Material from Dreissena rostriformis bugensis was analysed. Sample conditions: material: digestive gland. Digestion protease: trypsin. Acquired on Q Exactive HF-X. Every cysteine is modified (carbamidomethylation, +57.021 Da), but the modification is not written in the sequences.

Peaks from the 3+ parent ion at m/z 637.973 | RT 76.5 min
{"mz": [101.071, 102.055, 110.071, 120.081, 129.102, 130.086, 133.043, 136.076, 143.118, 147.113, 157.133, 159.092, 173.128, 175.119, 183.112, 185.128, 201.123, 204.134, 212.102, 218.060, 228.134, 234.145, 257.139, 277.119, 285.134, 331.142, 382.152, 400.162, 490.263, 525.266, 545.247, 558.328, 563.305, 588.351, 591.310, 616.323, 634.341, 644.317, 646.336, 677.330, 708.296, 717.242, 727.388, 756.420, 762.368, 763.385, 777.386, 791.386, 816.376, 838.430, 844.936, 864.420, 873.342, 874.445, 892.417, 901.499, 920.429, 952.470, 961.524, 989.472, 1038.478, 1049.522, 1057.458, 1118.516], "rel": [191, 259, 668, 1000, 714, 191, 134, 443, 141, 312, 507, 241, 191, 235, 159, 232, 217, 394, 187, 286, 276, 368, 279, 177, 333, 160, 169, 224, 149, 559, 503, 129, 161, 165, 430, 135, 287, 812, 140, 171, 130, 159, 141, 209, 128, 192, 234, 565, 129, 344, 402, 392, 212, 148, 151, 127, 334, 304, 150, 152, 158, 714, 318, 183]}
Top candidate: CGISSIQKFEGEDLNSK (prob. 90%)
Elemental formula: C80H130N22O30S
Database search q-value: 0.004
Order not shown by the fragments: C1-G2, S4-K8, F9-E10, G11-N15
Marked peaks:
ion	m/z
imm. F	120.081
y1-H2O	129.102
y14++	791.386
y2	234.145
y1	147.113
b2	218.060
imm. E	102.055
b4-H2O	400.162
y1-NH3	130.086
imm. Q	101.071
b3	331.142
y9	1038.478
b8	874.445
a1	133.043
y7	762.368